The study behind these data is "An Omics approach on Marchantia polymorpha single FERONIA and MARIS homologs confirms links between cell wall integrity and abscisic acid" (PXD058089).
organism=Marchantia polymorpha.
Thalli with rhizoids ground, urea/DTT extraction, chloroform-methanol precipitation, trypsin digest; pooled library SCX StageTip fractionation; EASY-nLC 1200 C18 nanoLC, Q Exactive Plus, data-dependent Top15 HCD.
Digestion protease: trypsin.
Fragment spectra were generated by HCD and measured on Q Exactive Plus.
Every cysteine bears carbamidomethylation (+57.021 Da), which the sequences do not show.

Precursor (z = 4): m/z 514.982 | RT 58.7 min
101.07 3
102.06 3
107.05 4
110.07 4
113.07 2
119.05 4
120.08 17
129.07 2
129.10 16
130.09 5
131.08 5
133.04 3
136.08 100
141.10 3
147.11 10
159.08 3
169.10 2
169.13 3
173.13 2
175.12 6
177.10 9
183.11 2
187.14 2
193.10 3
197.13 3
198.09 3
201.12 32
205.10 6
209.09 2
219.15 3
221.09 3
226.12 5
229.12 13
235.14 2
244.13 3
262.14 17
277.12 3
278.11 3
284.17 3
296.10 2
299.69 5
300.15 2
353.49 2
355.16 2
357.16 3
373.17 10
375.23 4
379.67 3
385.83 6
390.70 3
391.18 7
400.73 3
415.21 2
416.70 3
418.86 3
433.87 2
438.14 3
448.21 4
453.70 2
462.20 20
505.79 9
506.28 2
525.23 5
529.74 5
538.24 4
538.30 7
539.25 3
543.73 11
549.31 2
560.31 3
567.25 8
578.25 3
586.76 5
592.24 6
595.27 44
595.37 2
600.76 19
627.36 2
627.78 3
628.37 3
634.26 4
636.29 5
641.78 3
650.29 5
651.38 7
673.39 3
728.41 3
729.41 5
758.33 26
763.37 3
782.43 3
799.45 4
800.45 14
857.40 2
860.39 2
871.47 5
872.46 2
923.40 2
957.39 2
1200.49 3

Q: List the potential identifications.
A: DKEGHPVCYNVYGFEDK
Match confidence: 0.99
Not ruled out: none

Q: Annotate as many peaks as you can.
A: {"102.06": "E immonium", "110.07": "H immonium", "120.08": "F immonium", "129.10": "y1-H2O", "130.09": "y1-NH3", "133.04": "C(cam) immonium", "136.08": "Y immonium", "147.11": "y1", "169.13": "PV-CO internal", "177.10": "GF-CO internal", "193.10": "YG-CO internal", "197.13": "PV internal", "205.10": "GF internal", "221.09": "YG internal", "226.12": "b2-H2O", "244.13": "b2", "262.14": "y2", "277.12": "FE internal", "278.11": "YN internal", "355.16": "b3-H2O", "357.16": "PVC internal", "373.17": "b3", "379.67": "y6²⁺", "391.18": "y3", "433.87": "b11³⁺", "438.14": "CYN internal", "462.20": "b8²⁺", "539.25": "a5", "543.73": "b9²⁺", "567.25": "b5", "578.25": "y5-NH3", "592.24": "b10-NH3²⁺", "595.27": "y5", "600.76": "b10²⁺", "634.26": "PVCYN internal", "641.78": "b11-NH3²⁺", "650.29": "b11²⁺", "758.33": "y6", "763.37": "b7", "857.40": "y7", "923.40": "b8"}
Probable second peptide in the scan: GTGYLYLSR, 2+, precursor 515.27. Ions: b2 159.08, y1 175.12, y3 375.23, y4 538.30, y5 651.38, y7 871.47